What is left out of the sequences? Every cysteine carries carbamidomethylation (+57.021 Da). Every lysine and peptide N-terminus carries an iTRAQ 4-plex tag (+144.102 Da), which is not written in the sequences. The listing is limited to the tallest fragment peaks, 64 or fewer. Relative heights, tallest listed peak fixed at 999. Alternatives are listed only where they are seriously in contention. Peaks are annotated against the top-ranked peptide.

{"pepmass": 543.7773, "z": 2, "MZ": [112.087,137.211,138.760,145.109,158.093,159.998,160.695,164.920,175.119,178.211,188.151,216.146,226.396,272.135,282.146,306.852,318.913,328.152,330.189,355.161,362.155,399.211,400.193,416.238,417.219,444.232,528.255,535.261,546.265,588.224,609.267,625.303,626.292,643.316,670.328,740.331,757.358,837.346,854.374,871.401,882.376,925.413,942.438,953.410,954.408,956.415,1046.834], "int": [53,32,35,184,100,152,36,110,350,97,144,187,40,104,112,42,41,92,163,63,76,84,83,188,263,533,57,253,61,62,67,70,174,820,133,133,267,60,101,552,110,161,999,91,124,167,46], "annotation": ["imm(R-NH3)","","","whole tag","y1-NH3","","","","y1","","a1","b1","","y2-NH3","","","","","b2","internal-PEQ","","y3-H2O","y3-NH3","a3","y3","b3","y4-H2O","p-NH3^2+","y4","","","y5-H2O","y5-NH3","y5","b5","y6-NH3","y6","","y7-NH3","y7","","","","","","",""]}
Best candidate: ANNPEQNR
Conf.: good
Modified residues: only the fixed ones
Chemical formula: C40[13C]3H71N16[15N]O16
Share of listed intensity explained: 65%
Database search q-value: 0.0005
From protein: Staphylococcal nuclease domain-containing protein 1 (Snd1, Q78PY7)
Species: Mus musculus
Observed mass: 1085.540 Da

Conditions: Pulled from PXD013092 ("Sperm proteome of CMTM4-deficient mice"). The sample was prepared from Mus musculus. Recorded for this sample: material: sperm; itraq mix: Cmtm4 knockout and wild type. Digest: trypsin. Mass spectrometer used: Q Exactive.